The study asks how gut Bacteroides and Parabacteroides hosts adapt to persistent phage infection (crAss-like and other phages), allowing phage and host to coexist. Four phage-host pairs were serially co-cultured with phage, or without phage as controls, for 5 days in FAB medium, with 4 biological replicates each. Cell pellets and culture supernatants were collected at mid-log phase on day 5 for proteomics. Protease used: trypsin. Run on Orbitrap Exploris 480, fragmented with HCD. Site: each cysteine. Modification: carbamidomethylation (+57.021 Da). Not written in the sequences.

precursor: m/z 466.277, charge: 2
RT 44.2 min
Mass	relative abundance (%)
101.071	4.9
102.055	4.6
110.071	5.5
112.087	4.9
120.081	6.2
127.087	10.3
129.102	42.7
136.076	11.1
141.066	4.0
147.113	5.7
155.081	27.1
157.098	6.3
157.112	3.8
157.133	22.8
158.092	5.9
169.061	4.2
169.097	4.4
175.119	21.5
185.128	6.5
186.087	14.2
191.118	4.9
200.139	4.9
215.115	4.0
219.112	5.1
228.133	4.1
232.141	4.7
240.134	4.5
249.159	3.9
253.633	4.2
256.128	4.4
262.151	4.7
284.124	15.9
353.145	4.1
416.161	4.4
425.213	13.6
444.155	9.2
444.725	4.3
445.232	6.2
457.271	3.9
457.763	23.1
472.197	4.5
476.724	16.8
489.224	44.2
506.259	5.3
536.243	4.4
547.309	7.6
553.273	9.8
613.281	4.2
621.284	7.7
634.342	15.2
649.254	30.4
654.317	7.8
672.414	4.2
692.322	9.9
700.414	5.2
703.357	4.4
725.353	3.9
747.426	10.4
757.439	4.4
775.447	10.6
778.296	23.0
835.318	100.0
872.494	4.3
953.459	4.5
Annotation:
Imm-R-NH3: 112.09
Imm-F: 120.08
y1-NH3: 158.09
y1: 175.12
y2-NH3: 215.12
y2: 232.14
precursor-H2O++: 457.27
precursor-NH3++: 457.76
b6: 700.41
b7: 757.44
y7: 775.45
Proposed peptide: RFVSPIGR
Match confidence: probable, 90%
Mods: none | Precursor neutral mass: 930.539 Da
Probable second peptide in the scan: AIEKDLATQYSR [z=3] - b2 185.13, y2 262.15, y3 425.21, y4 553.27, y5 654.32, y6 725.35